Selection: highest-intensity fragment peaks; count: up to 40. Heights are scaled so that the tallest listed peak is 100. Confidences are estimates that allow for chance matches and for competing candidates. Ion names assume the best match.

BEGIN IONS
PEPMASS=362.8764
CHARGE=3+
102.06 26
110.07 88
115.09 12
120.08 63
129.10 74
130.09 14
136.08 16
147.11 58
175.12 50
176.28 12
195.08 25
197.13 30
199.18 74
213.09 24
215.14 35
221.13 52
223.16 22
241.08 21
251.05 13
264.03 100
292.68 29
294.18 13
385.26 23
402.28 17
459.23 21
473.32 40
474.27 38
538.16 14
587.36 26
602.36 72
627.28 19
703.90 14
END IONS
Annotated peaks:
147.11 → y1
402.28 → y3
473.32 → y4
602.36 → y5
129.10 → y1-H2O
130.09 → y1-NH3
385.26 → y3-NH3
292.68 → y5-H2O^2+
241.08 → b2-H2O
102.06 → a1
Proposed peptide: EELIEAVRK
Estimated confidence: 0.90
Modifications: none; Formula: C47H83N13O16; Calculated mass: 1085.6081 Da; Intensity explained: 33%

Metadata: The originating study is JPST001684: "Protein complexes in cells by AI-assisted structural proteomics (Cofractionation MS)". Biological source: Bacillus subtilis subsp. subtilis str. 168. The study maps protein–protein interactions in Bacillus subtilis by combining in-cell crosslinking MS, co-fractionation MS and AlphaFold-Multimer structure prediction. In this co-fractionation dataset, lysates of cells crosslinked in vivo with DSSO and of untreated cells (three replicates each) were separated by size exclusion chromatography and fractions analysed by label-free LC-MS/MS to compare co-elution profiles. Sample details: strain: 168. The peptides come from proteins digested with trypsin. MS/MS acquired on Q Exactive.